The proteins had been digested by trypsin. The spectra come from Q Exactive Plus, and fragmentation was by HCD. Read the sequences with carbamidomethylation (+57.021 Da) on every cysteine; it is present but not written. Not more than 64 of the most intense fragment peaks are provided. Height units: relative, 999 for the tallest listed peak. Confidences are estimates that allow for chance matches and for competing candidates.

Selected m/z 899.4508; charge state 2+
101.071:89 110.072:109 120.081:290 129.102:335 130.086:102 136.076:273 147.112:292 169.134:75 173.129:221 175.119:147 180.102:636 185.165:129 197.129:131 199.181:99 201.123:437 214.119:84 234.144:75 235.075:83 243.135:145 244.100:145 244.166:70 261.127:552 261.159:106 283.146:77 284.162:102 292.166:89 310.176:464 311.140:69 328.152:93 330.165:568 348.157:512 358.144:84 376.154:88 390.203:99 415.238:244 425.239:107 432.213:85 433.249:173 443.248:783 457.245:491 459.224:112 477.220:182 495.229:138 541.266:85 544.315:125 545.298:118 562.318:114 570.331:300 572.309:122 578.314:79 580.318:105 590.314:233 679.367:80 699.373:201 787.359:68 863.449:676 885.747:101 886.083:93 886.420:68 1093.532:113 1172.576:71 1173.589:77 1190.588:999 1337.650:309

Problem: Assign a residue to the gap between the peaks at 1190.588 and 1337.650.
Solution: Here the gap is 147.062, a match for phenylalanine (F) with its residue mass of 147.068.

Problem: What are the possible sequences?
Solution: LM(ox)SIFPTEPSTSSVASK [high, 99%]

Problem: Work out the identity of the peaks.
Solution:
imm(F) 120.08
y1-H2O 129.10
y1-NH3 130.09
y1 147.11
b2-CH4SO 197.13
y2 234.14
b2 261.13
b3-CH4SO 284.16
int PTE 328.15
b3 348.16
int M(ox)SIF 495.23
b5-CH4SO 544.32
y6 578.31
y7 679.37
y9 863.45
y11 1093.53
y12-H2O 1172.58
y12-H2O 13C 1173.59
y12 1190.59
y13 1337.65

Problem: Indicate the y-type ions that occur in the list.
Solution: y1, y2, y6, y7, y9, y11, y12 and y13.